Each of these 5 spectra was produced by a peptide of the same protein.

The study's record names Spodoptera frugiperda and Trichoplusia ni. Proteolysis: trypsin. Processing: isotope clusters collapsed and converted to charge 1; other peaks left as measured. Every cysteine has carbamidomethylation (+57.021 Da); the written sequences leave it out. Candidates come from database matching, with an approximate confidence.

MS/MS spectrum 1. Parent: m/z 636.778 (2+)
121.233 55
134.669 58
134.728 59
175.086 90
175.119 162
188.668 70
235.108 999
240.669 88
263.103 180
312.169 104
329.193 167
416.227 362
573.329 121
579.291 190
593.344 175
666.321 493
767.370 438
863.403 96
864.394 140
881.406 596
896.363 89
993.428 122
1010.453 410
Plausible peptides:
1. DFENTSYSPGR - high, 99%
Marked peaks:
y1	175.12
a2	235.11
b2	263.10
y3-NH3	312.17
y3	329.19
y4	416.23
y5	579.29
y6	666.32
y7	767.37
y8-H2O	863.40
y8	881.41
y9-NH3	993.43
y9	1010.45

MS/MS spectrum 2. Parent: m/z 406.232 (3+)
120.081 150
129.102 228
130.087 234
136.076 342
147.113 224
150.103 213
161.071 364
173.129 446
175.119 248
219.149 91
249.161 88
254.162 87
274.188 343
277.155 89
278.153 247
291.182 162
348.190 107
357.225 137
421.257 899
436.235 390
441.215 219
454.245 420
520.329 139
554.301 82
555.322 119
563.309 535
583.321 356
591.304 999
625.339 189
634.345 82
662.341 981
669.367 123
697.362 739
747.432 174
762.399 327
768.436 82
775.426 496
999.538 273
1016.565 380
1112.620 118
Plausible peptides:
1. SIRPENVFVR - high, 99%
Marked peaks:
Imm-F	120.08
a2	173.13
y1	175.12
y2	274.19
b3	357.23
y3	421.26
y4	520.33
a5	555.32
b5	583.32
a6	669.37
b6	697.36
y8-NH3	999.54
y8	1016.57
y9-NH3	1112.62

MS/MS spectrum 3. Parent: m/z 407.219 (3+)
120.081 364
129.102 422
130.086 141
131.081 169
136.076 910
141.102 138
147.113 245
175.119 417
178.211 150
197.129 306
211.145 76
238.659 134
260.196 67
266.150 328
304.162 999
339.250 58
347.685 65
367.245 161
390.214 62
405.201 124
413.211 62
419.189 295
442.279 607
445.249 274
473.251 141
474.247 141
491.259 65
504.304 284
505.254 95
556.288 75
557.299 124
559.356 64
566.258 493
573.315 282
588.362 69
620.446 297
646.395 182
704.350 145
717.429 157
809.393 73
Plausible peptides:
1. LPSLDHDPVAR - high, 99%
Marked peaks:
y1	175.12
b2	211.15
y6^2+	347.69
y7^2+	405.20
y4	442.28
y9^2+	505.25
y5	557.30
y7	809.39

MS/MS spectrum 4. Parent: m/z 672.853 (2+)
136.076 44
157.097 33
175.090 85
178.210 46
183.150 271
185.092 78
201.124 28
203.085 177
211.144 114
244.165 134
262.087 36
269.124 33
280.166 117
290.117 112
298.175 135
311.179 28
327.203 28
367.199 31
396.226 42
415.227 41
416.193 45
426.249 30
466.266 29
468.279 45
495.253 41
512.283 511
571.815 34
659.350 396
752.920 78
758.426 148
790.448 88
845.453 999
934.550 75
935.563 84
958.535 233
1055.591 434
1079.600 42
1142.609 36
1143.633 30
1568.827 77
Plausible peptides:
1. MASPISVFPGNPK - high, 99%
Marked peaks:
SP-CO internal	157.10
a2	175.09
PI-CO internal	183.15
SP internal	185.09
IS internal	201.12
b2	203.09
PI internal	211.14
y2	244.17
PGN internal	269.12
SPI-H2O internal	280.17
b3	290.12
SPI internal	298.18
y4	415.23
FPGN internal	416.19
y5-NH3	495.25
y5	512.28
y11^2+	571.82
y6	659.35
y7	758.43
y8	845.45
y9	958.54
y10	1055.59
y11	1142.61

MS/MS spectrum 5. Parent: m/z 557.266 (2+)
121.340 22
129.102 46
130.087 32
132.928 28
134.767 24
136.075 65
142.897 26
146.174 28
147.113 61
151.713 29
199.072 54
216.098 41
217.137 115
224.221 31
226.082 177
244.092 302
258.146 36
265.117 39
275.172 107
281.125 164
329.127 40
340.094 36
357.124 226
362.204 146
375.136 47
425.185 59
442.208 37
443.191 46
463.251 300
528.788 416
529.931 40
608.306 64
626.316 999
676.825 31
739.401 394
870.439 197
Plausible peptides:
1. ENMIYTSQK - high, 99%
Marked peaks:
y1-H2O	129.10
y1-NH3	130.09
Imm-Y	136.08
y1	147.11
a2	216.10
b2-H2O	226.08
b2	244.09
y2-NH3	258.15
YT internal	265.12
y2	275.17
b3-H2O	357.12
y3	362.20
b3	375.14
y4	463.25
y5-H2O	608.31
y5	626.32
y6	739.40
y7	870.44

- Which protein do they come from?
  Uncharacterized protein LOC113501752 (LOC113501752, A0A7E5WDI8, Trichoplusia ni).